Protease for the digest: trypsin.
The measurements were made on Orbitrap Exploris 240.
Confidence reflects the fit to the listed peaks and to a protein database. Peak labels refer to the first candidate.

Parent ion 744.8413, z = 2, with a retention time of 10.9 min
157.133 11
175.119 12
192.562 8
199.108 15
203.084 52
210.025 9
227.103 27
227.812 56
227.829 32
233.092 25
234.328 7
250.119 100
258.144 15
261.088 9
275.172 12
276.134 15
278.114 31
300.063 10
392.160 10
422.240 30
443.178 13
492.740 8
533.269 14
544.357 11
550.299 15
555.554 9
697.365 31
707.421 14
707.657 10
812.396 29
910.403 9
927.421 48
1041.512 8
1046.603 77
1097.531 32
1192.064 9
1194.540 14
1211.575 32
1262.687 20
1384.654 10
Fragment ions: a2 (250.12) | y2-NH3 (258.14) | b2-NH3 (261.09) | y2 (275.17) | int. FQ (276.13) | b2 (278.11) | b3 (392.16) | y3 (422.24) | y4-NH3 (533.27) | y4 (550.30) | y5 (697.37) | y6 (812.40) | y7-NH3 (910.40) | y7 (927.42) | y9 (1097.53) | y10-NH3 (1194.54) | y10 (1211.58)
Suggested sequence: NYNGIDDFQFQK
Reliability: 0.99
Runners-up: none close
Molecular formula: C67H93N17O22
Monoisotopic mass: 1487.6681 Da
Mass error: -0.0 ppm
Cleavages seen: 8 of 11
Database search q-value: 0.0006
Order taken from the database: N1-Y2, G4-I5, Q11-K12